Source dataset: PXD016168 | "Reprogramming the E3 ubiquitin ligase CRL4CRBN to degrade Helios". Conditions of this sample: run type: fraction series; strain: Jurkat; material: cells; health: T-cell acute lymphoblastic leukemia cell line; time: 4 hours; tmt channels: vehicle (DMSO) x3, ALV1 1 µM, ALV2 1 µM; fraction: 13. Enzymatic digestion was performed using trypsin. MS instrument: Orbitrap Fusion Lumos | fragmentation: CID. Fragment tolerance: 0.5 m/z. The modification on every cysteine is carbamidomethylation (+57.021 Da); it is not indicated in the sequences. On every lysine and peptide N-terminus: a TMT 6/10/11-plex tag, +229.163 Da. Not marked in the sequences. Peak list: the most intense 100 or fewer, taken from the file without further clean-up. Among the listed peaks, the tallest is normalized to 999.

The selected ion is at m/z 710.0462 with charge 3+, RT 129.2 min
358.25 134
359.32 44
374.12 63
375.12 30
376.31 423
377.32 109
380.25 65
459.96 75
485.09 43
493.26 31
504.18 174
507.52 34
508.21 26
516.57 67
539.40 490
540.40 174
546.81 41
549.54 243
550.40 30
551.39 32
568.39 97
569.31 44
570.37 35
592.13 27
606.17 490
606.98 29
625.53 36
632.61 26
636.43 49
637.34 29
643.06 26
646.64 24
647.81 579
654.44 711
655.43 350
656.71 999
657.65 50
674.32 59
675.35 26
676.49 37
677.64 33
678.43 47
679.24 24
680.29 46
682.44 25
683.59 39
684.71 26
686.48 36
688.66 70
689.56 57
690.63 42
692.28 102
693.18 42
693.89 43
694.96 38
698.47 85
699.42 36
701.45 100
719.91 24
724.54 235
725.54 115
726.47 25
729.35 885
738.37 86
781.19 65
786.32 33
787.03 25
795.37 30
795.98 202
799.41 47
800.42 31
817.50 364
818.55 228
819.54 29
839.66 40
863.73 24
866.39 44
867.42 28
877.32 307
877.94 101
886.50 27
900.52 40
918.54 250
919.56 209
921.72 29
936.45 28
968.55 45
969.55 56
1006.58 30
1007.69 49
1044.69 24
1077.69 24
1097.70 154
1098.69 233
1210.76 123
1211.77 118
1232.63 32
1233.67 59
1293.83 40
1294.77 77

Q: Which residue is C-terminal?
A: Lysine (K).

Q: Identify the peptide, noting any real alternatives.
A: QPIGVDEEITYDYK [firm]

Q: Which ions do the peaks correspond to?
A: 376.31 y1; 539.40 y2; 654.44 y3; 817.50 y4; 918.54 y5; 358.25 b1; 568.39 b3; 625.53 b4; 724.54 b5; 968.55 b7; 1097.70 b8; 549.54 b8²⁺; 1210.76 b9; 606.17 b9²⁺; 656.71 b10²⁺; 738.37 b11²⁺; 877.32 b13²⁺; 900.52 y5-H2O; 551.39 b3-NH3; 377.32 y1 M+1; 569.31 b3 M+1; 655.43 y3 M+1; 725.54 b5 M+1; 818.55 y4 M+1; 1211.77 b9 M+1